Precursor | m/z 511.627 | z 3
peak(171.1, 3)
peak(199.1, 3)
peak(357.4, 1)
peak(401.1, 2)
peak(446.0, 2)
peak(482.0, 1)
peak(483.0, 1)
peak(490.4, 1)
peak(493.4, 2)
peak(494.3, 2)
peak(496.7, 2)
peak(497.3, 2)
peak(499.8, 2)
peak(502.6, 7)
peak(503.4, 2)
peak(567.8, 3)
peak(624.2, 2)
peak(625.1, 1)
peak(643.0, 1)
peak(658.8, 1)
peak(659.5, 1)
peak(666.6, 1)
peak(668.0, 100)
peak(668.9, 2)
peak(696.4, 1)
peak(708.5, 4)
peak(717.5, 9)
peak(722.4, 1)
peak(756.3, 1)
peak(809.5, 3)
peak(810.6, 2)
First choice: VVSLNEK(+8.01)DQFIPK(+8.01)
Certainty: probable
Other possibilities: none
Elemental formula: C57[13C]12H113N13[15N]4O21 | Share of listed intensity explained: 74% | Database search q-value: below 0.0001 | From protein: Putative cysteine ligase BshC (bshC, A6QG77) | Residues: 5-17 | Observed mass: 1531.859 Da
Fragment ions: 171.1: a(2), 199.1: b(2), 567.8: y(9)++, 668.0: y(11)++, 708.5: y(12)-H2O++, 717.5: y(12)++

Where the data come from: This sample is of Staphylococcus aureus subsp. aureus str. Newman origin. The peptides come from proteins digested with trypsin. Fragmented by CID. The fragment scans are low resolution (about ±0.5 m/z).